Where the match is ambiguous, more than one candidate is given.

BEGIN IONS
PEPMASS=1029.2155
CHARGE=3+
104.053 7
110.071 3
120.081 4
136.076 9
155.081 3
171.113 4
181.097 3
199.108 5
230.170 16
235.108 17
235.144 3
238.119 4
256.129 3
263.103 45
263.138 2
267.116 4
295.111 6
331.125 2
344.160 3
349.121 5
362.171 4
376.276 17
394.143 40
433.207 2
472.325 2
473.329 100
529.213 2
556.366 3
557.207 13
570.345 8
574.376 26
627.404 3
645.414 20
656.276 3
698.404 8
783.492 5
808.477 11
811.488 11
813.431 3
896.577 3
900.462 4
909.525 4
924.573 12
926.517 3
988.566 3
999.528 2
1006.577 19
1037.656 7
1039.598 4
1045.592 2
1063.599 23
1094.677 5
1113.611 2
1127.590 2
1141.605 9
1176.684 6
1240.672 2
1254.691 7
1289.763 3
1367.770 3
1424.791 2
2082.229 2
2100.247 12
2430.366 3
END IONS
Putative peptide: DFMYVSQDPK(+229.16)DQLLLGPTYATPK(+229.16)
Confidence: 99%
Precursor mass error: -0.0 ppm | Explained intensity: 87% | Cleavages seen: 15 of 22 | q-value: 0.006 | Neutral mass: 3084.625 Da | Order taken from the database: D1-F2, S6-D8, P9-L13
Fragment ions: 473.329 y2, 263.103 b2, 394.143 b3, 574.376 y3, 1063.599 y8, 645.414 y4, 1006.577 y7, 376.276 y1, 235.108 a2, 230.170 cleaved tag, 557.207 b4, 2100.247 y15, 924.573 int(PK(+229.16)DQLL), 811.488 int(PK(+229.16)DQL), 808.477 y5, 136.076 Y immonium, 698.404 int(QDPK(+229.16)), 570.345 int(DPK(+229.16)), 104.053 M immonium, 1176.684 y9, 295.111 int(MY), 199.108 int(PT), 267.116 int(MY-28), 120.081 F immonium, 238.119 int(GPT-18), 362.171 int(PTY), 909.525 y6, 171.113 int(LG), 344.160 int(PTY-18), 181.097 int(PT-18), 235.144 int(YV-28), 988.566 y7-18, 256.129 int(GPT), 656.276 b5, 1289.763 y10, 556.366 y3-18, 2430.366 y18, 155.081 int(GP), 627.404 y4-18, 331.125 int(SQD), 529.213 a4, 1045.592 y8-18, 433.207 int(PTYA), 263.138 int(YV), 2082.229 y15-18

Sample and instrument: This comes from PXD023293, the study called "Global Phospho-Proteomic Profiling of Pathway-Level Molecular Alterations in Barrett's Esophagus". Species of origin: Homo sapiens. Sample details: material: esophageal biopsy; multiplexed: Barrett's esophagus, paired adjacent normal and non-Barrett's control biopsies. Protease for the digest: trypsin. The spectra were recorded on Q Exactive HF-X. Processing: isotope clusters collapsed and converted to charge 1; other peaks left as measured.